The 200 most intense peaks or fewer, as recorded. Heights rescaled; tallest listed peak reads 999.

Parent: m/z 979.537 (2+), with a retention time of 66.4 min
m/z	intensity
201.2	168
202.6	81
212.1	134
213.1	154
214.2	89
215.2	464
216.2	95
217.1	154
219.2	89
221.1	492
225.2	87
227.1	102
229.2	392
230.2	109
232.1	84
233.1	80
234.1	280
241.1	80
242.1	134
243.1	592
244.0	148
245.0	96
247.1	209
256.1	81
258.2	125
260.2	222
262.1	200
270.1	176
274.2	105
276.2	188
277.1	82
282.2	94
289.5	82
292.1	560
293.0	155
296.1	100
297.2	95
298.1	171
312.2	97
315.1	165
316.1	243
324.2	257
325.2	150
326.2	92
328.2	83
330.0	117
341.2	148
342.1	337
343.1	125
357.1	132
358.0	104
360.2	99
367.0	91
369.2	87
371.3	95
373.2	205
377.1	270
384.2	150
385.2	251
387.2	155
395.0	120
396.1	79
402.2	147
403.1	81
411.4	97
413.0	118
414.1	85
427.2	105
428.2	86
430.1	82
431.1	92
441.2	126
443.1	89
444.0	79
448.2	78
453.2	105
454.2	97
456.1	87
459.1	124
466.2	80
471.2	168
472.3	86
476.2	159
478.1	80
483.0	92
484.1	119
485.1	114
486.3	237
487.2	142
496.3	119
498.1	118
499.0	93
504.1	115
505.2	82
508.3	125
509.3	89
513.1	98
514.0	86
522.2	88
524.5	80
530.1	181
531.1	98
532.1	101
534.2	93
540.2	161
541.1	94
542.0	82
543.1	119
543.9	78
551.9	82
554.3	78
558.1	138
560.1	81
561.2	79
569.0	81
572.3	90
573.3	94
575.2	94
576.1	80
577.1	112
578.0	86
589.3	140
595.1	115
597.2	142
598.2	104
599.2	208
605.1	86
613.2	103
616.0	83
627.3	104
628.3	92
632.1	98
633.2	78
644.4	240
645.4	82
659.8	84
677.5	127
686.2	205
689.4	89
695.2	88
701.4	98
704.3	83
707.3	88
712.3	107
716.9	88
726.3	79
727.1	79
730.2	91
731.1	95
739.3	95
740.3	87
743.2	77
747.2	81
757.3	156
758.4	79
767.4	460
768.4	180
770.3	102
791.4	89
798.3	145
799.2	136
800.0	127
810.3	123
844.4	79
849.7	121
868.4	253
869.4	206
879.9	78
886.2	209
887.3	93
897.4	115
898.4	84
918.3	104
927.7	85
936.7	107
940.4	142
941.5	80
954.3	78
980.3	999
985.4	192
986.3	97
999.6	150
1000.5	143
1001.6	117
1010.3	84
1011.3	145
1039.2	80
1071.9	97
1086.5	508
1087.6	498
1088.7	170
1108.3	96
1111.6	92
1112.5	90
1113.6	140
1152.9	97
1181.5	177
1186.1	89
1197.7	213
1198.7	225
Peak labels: 260.2: y2+ +LK | 373.2: y3+ +L | 486.3: y4+ +L | 599.2: y5+ +L | 767.4: y7+ +PA | 868.4: y8+ +T | 999.6: y9+ +M | 1086.5: y10+ +S | 243.1: b2+ +EI | 342.1: b3+ +V | 471.2: b4+ +E | 558.1: b5+ +S | 453.2: b4-H2O+ | 540.2: b5-H2O+ | 726.3: b6-H2O+ | 215.2: a2+ | 768.4: y7+ 13C
Assignment: EIVESWQSMTPALLLLK
How sure: very high
PTMs: none | Monoisotopic mass: 1957.0594 Da | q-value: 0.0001 | Source protein: Uncharacterized protein YccF (yccF, O34478) | Position in protein: 117-133 | Measured neutral mass: 1957.059 Da

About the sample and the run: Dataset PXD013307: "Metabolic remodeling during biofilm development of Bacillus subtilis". Sample species: Bacillus subtilis subsp. subtilis NCIB 3610 = ATCC 6051 = DSM 10. Sample conditions: strain: NCIB 3610; material: pellicle biofilm cells; time: 28 h. Enzyme: trypsin. Fragmentation by HCD. Low-resolution MS/MS; allow 0.5 m/z on fragment masses.